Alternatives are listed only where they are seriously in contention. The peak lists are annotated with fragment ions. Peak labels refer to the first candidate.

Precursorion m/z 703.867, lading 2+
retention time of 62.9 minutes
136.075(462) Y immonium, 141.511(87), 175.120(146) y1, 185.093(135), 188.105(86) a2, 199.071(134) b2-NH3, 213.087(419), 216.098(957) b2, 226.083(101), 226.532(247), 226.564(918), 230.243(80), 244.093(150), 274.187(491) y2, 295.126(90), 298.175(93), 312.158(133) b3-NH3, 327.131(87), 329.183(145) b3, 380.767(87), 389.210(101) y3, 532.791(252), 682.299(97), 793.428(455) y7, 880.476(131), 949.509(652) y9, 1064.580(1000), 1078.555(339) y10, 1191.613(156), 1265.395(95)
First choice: TNIEGVYAIGDVR (very high, 99%)
Modifications: none
Chemical formula: C61H99N17O21
Calculated monoisotopic mass: 1405.7201 Da
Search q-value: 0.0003

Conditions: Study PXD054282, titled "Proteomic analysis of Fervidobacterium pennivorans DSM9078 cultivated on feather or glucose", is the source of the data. The sample was sourced from Fervidobacterium pennivorans DSM 9078. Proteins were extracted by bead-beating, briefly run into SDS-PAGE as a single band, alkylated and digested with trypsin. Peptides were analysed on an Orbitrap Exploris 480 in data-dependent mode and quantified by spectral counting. Sample details: strain: DSM 9078; genome: CP003260. For digestion, trypsin was used. Instrument of acquisition: Orbitrap Exploris 480.